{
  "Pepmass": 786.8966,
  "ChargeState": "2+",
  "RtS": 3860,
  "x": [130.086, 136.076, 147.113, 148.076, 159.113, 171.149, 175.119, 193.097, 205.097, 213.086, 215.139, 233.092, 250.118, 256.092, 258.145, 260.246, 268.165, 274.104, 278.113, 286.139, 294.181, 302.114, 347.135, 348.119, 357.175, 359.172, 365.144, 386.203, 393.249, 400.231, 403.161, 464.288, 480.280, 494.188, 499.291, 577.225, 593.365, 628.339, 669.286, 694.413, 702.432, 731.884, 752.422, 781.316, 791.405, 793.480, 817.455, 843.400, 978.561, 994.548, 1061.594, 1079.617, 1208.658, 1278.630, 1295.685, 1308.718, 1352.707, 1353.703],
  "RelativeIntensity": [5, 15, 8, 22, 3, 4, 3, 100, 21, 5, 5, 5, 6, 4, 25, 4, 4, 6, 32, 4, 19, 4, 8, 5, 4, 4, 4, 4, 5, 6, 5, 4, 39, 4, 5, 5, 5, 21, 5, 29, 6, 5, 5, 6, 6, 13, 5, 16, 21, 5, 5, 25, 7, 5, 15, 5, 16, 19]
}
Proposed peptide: (+57.02)-YGSETGQVTISVFK
ID confidence: 0.80
Observed mass: 1571.779 Da
Annotation: 130.086 -> y1-NH3 | 136.076 -> Y immonium | 147.113 -> y1 | 193.097 -> a1 | 215.139 -> TI internal | 250.118 -> a2 | 256.092 -> GSE-H2O internal | 274.104 -> GSE internal | 278.113 -> b2 | 294.181 -> y2 | 347.135 -> b3-H2O | 365.144 -> b3 | 386.203 -> TGQV internal | 393.249 -> y3 | 480.280 -> y4 | 494.188 -> b4 | 577.225 -> b5-H2O | 593.365 -> y5 | 694.413 -> y6 | 793.480 -> y7 | 978.561 -> y9 | 1061.594 -> y10-H2O | 1079.617 -> y10 | 1208.658 -> y11 | 1295.685 -> y12 | 1352.707 -> y13 | 1353.703 -> y13 13C

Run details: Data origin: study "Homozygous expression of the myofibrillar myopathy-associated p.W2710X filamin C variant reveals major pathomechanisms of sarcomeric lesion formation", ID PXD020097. Source organism: Mus musculus. Conditions of this sample: material: soleus muscle fiber sarcoplasm, laser-microdissected; extract: tryptic digest. Proteolysis was carried out with trypsin. Analysis was carried out on Q Exactive.